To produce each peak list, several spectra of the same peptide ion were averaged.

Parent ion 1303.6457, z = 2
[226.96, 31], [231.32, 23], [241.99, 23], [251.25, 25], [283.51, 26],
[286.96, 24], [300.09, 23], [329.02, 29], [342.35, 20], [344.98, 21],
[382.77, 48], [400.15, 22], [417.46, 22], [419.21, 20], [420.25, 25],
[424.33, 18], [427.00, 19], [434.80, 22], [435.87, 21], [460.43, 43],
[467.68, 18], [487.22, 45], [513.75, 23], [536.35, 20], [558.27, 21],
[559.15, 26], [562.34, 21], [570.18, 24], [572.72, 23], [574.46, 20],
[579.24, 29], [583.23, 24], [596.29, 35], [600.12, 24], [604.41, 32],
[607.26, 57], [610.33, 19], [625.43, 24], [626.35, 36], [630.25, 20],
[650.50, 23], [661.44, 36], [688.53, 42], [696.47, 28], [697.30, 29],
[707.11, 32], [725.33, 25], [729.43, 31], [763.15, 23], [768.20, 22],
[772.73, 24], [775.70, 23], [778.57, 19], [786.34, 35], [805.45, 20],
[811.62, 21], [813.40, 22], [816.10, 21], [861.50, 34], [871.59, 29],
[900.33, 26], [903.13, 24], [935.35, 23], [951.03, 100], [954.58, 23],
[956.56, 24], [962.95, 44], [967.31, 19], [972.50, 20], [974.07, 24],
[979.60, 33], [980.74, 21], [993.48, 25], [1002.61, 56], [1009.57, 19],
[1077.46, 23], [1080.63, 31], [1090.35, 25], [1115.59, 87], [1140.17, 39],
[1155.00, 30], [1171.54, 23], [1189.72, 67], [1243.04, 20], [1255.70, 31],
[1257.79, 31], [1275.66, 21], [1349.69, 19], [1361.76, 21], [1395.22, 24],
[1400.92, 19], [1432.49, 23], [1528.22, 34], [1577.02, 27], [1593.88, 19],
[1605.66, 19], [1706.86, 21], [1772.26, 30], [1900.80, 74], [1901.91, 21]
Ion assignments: 251.25 a2; 536.35 b4; 579.24 a5; 604.41 y6; 607.26 b5; 786.34 b7-NH3; 951.03 y20^2; 972.50 b9-NH3; 1002.61 y10; 1090.35 b10; 1115.59 y11; 1257.79 y13; 1349.69 b13; 1900.80 y20; 1901.91 y20+i
Plausible peptides:
* FMQEAVPEGTGAMAAIIGLDDASIAK	fairly confident, 90%
Modifications: none
Calculated monoisotopic mass: 2605.2768 Da
Bonds covered: 8 of 25
Protein's organism: Escherichia coli
Order not fixed by the main ion series: F1-E4, P7-T10, G11-M13, I17-D20, D21-K26

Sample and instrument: The sample analysed here came from Escherichia coli. Fragmentation method: HCD. The fragment scans are low resolution (about ±0.5 m/z).